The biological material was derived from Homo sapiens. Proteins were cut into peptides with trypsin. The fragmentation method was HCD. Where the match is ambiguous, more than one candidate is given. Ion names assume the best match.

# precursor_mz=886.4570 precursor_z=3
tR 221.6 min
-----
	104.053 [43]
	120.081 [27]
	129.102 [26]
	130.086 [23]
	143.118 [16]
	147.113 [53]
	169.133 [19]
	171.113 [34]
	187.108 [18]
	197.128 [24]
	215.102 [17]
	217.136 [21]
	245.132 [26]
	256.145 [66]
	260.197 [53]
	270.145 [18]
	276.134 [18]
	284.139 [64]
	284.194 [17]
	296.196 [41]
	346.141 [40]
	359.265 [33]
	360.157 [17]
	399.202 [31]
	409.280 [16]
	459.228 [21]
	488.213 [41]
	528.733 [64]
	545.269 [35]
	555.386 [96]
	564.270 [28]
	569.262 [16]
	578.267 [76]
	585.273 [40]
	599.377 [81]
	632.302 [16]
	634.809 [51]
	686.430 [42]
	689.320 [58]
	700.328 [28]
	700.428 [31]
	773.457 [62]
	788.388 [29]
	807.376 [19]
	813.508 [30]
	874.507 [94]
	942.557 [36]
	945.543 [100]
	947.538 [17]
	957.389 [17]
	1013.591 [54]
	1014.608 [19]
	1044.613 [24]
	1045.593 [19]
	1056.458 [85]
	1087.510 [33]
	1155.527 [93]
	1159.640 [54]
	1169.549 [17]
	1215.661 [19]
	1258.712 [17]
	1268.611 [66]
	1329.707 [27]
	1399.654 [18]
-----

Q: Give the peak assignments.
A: 945.543 = y_9; 555.386 = y_5; 874.507 = y_8; 1155.527 = b_11; 1056.458 = b_10; 578.267 = b_11^2; 1268.611 = b_12; 528.733 = b_10^2; 773.457 = y_7; 1159.640 = y_11; 260.197 = y_2; 147.113 = y_1; 634.809 = b_12^2; 104.053 = imm. M; 686.430 = y_6; 296.196 = int. PVV; 346.141 = int. MVD; 171.113 = int. VA; 359.265 = y_3; 700.328 = b_13^2; 129.102 = y_1-H2O; 245.132 = int. LM; 197.128 = int. PV; 1044.613 = y_10; 130.086 = y_1-NH3; 459.228 = int. DVLM; 217.136 = int. LM-CO; 169.133 = int. PV-CO; 807.376 = b_15^2; 1399.654 = b_13; 187.108 = b_2; 1258.712 = y_12; 215.102 = int. DV; 143.118 = int. VA-CO; 409.280 = int. PVVI; 569.262 = b_11-H2O^2

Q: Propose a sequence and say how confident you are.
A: VSSIHSDQSDVLMVDVATSMPVVIK
Estimated probability: 99%
Runners-up: none in contention